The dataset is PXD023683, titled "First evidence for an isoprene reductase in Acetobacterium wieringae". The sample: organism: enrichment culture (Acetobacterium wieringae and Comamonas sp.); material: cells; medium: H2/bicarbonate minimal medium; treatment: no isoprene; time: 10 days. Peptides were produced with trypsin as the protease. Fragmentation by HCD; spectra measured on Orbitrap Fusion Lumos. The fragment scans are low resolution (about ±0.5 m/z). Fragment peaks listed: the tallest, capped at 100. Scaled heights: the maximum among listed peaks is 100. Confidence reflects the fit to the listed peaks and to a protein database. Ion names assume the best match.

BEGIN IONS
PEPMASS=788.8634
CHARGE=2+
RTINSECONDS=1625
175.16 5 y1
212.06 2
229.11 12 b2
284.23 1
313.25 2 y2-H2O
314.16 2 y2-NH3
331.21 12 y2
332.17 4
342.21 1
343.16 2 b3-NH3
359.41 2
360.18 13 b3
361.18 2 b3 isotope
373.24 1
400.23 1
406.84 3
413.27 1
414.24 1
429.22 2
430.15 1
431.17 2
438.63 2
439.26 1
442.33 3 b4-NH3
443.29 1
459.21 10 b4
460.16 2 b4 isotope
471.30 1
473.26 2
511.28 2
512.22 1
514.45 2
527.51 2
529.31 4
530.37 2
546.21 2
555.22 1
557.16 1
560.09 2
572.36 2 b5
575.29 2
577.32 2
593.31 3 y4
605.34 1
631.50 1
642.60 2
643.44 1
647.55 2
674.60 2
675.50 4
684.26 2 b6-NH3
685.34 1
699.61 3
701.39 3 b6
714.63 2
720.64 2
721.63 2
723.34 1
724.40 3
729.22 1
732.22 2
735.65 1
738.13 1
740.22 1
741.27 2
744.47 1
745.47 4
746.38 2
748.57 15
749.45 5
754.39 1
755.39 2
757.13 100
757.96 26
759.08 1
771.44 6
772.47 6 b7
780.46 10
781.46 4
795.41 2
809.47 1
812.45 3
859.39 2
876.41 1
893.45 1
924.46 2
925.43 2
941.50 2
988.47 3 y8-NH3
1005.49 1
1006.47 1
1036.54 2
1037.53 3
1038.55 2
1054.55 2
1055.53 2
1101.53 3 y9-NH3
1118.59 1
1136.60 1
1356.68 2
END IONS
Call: NNMVIEAPDM[Oxidation]DRR
Confidence in the match: very high, 99%
Competing matches: none found
Modified residues: oxidation on M10
Formula: C62H105N21O23S2
Calculated mass: 1575.7134 Da
Precursor mass error: -0.7 ppm
Intensity explained: 22%
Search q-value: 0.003
Neutral mass: 1575.712 Da
Residues the ladder does not order: P8-D9, M10-D11